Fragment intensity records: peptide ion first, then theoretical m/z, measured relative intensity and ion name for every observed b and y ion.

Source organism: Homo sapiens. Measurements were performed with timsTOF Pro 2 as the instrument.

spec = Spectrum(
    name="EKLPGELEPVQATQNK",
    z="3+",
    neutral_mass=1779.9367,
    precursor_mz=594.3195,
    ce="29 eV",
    MZ=[261.156,371.229,389.214,443.243,490.262,497.266,525.303,546.800,561.299,610.830,654.346,689.358,705.865,762.407,767.430,788.426,885.479,896.472,993.525,1014.521,1092.594,1291.689,1392.737],
    relInt=[0.388,0.254,0.055,1.000,0.289,0.139,0.353,0.055,0.796,0.229,0.129,0.413,0.308,0.149,0.289,0.284,0.801,0.338,0.050,0.109,0.184,0.353,0.234],
    ion=["y2","b3","y3","y8++","y4","b9++","b5","b10++","y5","b11++","b6","y6","y13++","y14++","b7","y7","y8","b8","b9","y9","b10","b12","b13"]
)

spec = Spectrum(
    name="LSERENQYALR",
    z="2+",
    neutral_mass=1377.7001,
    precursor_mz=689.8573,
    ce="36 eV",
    MZ=[330.166,486.267,764.405,857.411,893.448,1091.512,1178.591,1204.596],
    relInt=[0.510,1.000,0.694,0.490,0.531,0.918,0.265,0.551],
    ion=["b3","b4","y6","b7","y7","b9","y9","b10"]
)

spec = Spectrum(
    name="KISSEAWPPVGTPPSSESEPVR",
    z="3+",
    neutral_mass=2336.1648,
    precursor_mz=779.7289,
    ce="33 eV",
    MZ=[371.240,450.235,494.241,498.761,500.283,542.767,548.295,587.315,593.291,616.330,627.330,768.389,802.409,890.421,919.452,987.474,1084.527,1095.583,1185.575,1242.596,1253.652,1438.717],
    relInt=[0.149,0.344,0.357,0.169,0.273,1.000,0.409,0.234,0.260,0.078,0.552,0.474,0.234,0.247,0.201,0.474,0.331,0.325,0.234,0.071,0.234,0.208],
    ion=["y3","b8++","y9++","b9++","y4","y10++","b10++","y5","y11++","b6","b12++","y15++","b7","y8","b18++","y9","y10","b10","y11","y12","b12","y14"]
)

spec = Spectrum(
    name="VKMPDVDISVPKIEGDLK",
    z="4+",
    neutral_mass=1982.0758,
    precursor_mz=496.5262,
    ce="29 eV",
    MZ=[450.263,561.288,674.372,785.386,802.467,899.520],
    relInt=[0.486,0.886,0.329,0.386,1.000,0.286],
    ion=["y8++","y5","y6","b7","y7","y8"]
)